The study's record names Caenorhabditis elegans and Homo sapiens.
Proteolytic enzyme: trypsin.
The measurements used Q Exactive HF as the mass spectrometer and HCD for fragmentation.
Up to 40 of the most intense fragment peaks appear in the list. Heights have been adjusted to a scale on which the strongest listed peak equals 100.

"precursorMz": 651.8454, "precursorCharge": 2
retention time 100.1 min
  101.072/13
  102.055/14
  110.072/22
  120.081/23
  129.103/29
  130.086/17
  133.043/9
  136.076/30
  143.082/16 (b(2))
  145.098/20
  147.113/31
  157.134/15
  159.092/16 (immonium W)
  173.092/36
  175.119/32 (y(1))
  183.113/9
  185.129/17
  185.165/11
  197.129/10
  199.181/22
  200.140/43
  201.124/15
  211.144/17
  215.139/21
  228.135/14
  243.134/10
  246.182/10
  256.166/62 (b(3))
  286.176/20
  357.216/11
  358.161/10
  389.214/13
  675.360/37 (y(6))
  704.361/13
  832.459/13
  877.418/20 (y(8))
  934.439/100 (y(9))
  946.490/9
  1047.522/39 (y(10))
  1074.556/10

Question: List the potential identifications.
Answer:
* AAIIGSDGSVWAR | 99%

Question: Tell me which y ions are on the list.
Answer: y1, y6, y8, y9 and y10.

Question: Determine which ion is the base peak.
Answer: m/z 934.439 corresponds to y(9), i.e. the last 9 residues (GSDGSVWAR), charge 1+.

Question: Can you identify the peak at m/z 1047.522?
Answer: The signal at m/z 1047.522 corresponds to y(10), namely the last 10 residues (IGSDGSVWAR), charge 1+.